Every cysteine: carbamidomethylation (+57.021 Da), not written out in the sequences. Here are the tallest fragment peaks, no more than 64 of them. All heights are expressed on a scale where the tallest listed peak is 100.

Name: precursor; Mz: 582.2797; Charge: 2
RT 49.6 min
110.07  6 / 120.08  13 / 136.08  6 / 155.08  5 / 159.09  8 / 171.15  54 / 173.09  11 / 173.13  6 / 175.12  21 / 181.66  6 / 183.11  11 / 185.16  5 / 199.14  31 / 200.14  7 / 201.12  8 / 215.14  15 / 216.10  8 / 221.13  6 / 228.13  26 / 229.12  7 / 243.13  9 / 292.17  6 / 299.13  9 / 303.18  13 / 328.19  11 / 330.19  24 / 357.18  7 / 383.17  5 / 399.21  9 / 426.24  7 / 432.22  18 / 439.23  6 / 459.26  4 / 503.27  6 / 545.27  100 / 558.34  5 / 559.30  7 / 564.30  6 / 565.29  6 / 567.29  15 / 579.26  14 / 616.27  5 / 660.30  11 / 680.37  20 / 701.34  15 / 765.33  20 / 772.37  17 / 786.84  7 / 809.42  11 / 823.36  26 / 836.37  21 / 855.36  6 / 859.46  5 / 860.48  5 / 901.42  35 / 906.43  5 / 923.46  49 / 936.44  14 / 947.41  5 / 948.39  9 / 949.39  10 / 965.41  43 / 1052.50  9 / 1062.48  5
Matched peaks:
mz,ion
159.09,imm(W)
171.15,a2
175.12,y1
199.14,b2
328.19,b3
383.17,y6²⁺
432.22,y4
567.29,b5-H2O
579.26,y5
701.34,y6-CH4SO
765.33,y6
772.37,y7-CH4SO
836.37,y7
901.42,y8-CH4SO
947.41,y8-H2O
948.39,y8-NH3
949.39,y8-NH3 M+1
965.41,y8
Peptide call: VVEAWM[+15.9949]GAER (very strong)
Mods: oxidation on M6; Elemental formula: C50H78N14O16S; Monoisotopic mass: 1162.5441 Da; Precursor error: +0.6 ppm; Intensity explained: 39%; Bonds covered: 6 of 9; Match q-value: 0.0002; From protein: Dihydropteroate synthase (folP1, P9WND1); Protein positions: 266-275; Order taken from the database: G7-E9

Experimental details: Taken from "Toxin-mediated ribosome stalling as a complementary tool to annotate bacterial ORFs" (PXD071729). The sample was obtained from Mycobacterium tuberculosis H37Rv. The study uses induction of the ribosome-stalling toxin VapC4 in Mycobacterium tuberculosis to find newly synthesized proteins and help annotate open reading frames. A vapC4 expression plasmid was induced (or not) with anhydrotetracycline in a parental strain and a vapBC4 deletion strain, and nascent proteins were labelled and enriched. Digestion enzyme: trypsin. The measurements were made on Orbitrap Eclipse.